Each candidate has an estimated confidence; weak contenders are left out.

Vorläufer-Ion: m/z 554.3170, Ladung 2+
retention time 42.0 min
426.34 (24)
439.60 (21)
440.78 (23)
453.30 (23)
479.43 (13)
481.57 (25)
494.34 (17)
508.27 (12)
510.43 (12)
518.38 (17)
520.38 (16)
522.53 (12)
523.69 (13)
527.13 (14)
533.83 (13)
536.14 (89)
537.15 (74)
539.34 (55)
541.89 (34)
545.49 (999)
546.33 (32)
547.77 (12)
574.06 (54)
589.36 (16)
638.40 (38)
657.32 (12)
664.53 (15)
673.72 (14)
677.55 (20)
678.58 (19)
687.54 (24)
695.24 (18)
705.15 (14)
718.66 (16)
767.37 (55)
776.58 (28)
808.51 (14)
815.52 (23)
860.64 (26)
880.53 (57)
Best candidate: QVLEVINHR [0.99]
Calculated monoisotopic mass: 1106.6196 Da; Error: -0.2 ppm; Bonds covered: 5 of 8; Protein: HTH-type transcriptional regulator TcaR (tcaR, A6QJJ8); Position in protein: 135-143; Species: Staphylococcus aureus
Labelled peaks: y3 at 426.34, y7++ at 440.78, b4-NH3 at 453.30, y4 at 539.34, precursor-H2O++ at 545.49, y5 at 638.40, y6 at 767.37, y7 at 880.53

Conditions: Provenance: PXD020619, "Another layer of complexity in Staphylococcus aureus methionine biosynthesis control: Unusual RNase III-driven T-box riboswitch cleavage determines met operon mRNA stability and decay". Source species: Staphylococcus aureus subsp. aureus str. Newman. Proteins were subjected to digestion with trypsin. Ion dissociation was performed by CID. Fragment m/z values are accurate only to about 0.5.